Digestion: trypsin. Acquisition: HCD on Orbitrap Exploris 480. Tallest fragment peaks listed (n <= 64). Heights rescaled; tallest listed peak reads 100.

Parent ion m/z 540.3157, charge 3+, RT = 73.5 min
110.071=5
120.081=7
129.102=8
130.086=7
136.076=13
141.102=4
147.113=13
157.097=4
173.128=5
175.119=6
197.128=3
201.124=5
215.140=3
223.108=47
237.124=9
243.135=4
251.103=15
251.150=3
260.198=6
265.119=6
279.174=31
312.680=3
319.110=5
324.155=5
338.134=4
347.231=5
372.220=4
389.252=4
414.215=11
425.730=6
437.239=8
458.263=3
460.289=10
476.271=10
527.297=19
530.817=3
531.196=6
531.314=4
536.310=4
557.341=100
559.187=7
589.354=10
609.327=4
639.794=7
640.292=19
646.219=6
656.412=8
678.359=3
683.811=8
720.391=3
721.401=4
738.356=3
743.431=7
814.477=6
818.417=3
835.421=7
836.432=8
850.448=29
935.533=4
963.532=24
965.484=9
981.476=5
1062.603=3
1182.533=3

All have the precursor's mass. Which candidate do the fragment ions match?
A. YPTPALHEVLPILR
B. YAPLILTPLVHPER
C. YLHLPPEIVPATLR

C, i.e. YLHLPPEIVPATLR. How many b and y ions match? 1 for A, 2 for B and 14 for C.

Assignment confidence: very high, 99%
Ion assignments: 110.071 = immonium H, 136.076 = immonium Y, 175.119 = y1, 197.128 = internal VP, 215.140 = internal TL, 243.135 = internal EI, 251.150 = internal LH, 279.174 = y5²⁺, 312.680 = b5²⁺, 324.155 = internal PPE, 372.220 = y3-NH3, 389.252 = y3, 414.215 = b3, 425.730 = b7²⁺, 437.239 = internal LPPE, 460.289 = y4, 527.297 = b4, 536.310 = internal PPEIV, 557.341 = y5, 656.412 = y6, 721.401 = b6, 850.448 = b7, 935.533 = a8, 963.532 = b8, 1062.603 = b9